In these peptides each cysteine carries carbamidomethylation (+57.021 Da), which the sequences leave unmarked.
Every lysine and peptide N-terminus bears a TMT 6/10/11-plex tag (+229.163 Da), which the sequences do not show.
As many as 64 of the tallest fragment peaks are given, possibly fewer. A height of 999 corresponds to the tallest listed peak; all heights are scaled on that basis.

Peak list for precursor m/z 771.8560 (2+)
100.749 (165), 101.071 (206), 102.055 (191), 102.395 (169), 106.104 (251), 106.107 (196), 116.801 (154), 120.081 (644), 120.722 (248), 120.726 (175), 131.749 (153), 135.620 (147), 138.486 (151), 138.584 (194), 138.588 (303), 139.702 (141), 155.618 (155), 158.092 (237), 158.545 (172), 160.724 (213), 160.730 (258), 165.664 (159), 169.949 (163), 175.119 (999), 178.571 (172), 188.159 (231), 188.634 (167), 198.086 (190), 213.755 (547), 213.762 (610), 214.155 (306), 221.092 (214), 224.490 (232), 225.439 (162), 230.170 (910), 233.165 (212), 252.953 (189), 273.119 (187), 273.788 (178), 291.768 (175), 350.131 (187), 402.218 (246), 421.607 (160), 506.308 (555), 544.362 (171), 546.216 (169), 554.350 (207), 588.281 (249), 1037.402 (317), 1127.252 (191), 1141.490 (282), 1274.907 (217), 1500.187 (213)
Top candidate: GDGESCSDFLAR, probability 90%
Modified residues: only the fixed ones
Calculated mass: 1541.6983 Da
Precursor error: -0.6 ppm
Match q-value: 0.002
Protein: Uncharacterized protein CG7065 (CG7065, Q7YZA2)
Species: Drosophila melanogaster
Residues whose order the peaks leave open: G1-D2, G3-E4, S5-D8, F9-A11
Assigned peaks: {"E immonium": 102.055, "F immonium": 120.081, "y1-NH3": 158.092, "y1": 175.119, "intact tag": 230.170, "int. SDF": 350.131, "b2": 402.218, "y4": 506.308, "b4": 588.281, "b8": 1037.402, "y10": 1141.490}

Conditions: Sample from Drosophila melanogaster. The sample: material: whole embryos; time: 3-5 h after egg laying (post-MZT); extract: iPOND streptavidin pull-down of EdU-labelled nascent chromatin; multiplexed conditions: EdU pulse and thymidine chase replicates. Proteins were subjected to digestion with trypsin. The fragments were produced by HCD.